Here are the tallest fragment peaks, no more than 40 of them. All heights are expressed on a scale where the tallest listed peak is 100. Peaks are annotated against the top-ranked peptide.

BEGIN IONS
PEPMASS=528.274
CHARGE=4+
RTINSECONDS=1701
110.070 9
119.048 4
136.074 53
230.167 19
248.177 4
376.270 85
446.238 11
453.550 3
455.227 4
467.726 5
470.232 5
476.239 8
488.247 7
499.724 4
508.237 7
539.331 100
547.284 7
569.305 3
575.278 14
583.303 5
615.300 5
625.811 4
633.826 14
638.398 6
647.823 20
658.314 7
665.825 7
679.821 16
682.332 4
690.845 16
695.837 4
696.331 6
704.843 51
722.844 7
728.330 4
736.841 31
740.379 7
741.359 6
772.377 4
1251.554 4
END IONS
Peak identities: 376.270 -> y1, 539.331 -> y2, 638.398 -> y3, 446.238 -> b2, 575.278 -> b3, 508.237 -> b6++, 615.300 -> b8++, 679.821 -> b9++, 453.550 -> b9+++, 736.841 -> b10++, 658.314 -> b4-CH4SO, 499.724 -> b6-NH3++, 728.330 -> b10-NH3++, 547.284 -> a3, 110.070 -> Imm-H, 136.074 -> Imm-Y, 230.167 -> tag ion
Match: [+229.1629]-SEEM[+15.9949]HRLTENVYK[+229.1629]
Confidence: near certain
Next best: none
PTMs: a TMT 6/10/11-plex tag on the N-terminus, oxidation on M4 and a TMT 6/10/11-plex tag on K13
Formula: C85[13C]8H150N22[15N]2O29S
Calculated monoisotopic mass: 2109.0930 Da
Explained intensity: 66%
Backbone bonds with an ion: 8 of 12
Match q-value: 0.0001
Neutral mass: 2109.067 Da

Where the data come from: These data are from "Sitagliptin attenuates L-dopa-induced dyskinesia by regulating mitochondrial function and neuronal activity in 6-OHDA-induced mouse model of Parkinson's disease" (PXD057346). The sample originates from Mus musculus. Digestion of the proteins employed trypsin. The mass spectrometer used was Orbitrap Exploris 240, with HCD as the fragmentation method.